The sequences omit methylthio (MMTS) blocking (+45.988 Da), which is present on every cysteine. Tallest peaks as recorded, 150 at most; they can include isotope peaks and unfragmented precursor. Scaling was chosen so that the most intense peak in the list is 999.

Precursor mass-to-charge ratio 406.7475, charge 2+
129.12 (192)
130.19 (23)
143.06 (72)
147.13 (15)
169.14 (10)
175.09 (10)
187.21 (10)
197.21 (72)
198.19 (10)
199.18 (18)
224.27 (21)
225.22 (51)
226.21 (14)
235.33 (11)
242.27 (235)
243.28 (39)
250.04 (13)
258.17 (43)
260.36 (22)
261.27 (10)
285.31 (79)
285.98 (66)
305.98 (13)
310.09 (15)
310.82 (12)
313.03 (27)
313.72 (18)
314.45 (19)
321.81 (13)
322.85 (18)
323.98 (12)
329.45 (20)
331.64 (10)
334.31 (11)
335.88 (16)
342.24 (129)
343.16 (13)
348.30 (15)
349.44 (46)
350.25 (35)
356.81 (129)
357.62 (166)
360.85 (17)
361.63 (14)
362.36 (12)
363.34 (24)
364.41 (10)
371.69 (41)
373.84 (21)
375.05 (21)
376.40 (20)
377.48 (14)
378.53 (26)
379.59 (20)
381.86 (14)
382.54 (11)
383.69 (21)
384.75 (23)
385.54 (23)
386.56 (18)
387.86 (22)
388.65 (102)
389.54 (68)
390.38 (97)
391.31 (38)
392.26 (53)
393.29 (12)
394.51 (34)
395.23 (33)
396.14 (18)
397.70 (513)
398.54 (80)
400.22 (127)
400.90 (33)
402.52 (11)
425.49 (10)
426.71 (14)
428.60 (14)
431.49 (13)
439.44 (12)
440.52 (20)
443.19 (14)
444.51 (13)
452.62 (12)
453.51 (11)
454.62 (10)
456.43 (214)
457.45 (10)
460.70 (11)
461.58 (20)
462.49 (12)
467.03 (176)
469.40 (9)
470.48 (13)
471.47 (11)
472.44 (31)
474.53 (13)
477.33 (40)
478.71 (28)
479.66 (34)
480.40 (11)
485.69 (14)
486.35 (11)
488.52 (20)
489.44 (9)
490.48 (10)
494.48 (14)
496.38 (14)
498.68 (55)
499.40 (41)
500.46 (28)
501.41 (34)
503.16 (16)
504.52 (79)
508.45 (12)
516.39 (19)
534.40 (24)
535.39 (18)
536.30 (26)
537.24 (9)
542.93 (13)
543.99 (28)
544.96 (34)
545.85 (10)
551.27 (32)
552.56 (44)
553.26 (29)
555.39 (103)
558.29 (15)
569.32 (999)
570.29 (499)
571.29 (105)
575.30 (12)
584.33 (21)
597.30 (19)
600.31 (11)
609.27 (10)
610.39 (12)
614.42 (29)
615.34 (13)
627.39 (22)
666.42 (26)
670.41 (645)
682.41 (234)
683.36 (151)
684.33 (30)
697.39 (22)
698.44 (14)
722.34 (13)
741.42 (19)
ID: AADVVPLK
Confidence: secure, 99%
Mods: none; Calculated monoisotopic mass: 811.4804 Da; Precursor mass error: +0.1 ppm; Cleavages seen: 4 of 7; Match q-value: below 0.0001; Protein's organism: Bemisia tabaci; Order not fixed by the main ion series: V4-P6
Ions assigned: 129.12: y1-18, 143.06: b2, 242.27: y2-18, 258.17: b3, 397.70: parent-18^2, 456.43: y4 or b5, 553.26: b6, 555.39: y5, 666.42: b7, 670.41: y6

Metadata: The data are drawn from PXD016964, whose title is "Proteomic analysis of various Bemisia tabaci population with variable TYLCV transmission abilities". Species: Bemisia tabaci. Digestion: trypsin. Data were collected on LTQ Orbitrap Velos. MS2 resolution: low (0.5 m/z tolerance).